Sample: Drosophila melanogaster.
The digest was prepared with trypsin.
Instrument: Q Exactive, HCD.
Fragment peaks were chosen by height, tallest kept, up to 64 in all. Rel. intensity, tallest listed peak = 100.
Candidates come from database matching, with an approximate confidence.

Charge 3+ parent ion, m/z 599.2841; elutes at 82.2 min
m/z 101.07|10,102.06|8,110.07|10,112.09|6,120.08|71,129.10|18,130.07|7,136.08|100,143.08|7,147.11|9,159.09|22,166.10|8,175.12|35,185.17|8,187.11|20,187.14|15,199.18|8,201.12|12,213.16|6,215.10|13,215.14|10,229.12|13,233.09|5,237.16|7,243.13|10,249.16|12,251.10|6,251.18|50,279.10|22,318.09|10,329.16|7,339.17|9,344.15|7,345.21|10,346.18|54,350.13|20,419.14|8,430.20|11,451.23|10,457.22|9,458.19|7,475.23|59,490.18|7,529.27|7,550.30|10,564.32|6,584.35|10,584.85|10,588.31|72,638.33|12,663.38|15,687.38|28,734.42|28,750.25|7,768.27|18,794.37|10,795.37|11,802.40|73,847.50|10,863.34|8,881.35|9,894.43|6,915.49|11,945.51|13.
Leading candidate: YDATSDDLIDVIEGNR (99%)
Formula: C75H118N20O31
Precursor mass error: +1.8 ppm
Intensity explained: 57%
Bond coverage: 10 of 15
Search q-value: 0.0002
Protein: Guanylate binding protein 128up (128up, P32234)
Residues: 223-238
Residues whose order the peaks leave open: Y1-D2, T4-D7, G14-N15
Peaks accounted for:
- immonium E, 102.06
- immonium R-NH3, 112.09
- immonium Y, 136.08
- y1, 175.12
- int. VI-CO, 185.17
- int. DV-CO, 187.11
- int. VI, 213.16
- int. DV, 215.10
- int. IE-CO, 215.14
- int. IE, 243.13
- a2, 251.10
- b2, 279.10
- int. SDD, 318.09
- y3-NH3, 329.16
- int. DDL, 344.15
- y3, 346.18
- b3, 350.13
- int. TSDD, 419.14
- y4-H2O, 457.22
- y4, 475.23
- y5, 588.31
- y6, 687.38
- b7-H2O, 750.25
- b7, 768.27
- y7, 802.40
- b8-H2O, 863.34
- b8, 881.35
- y8, 915.49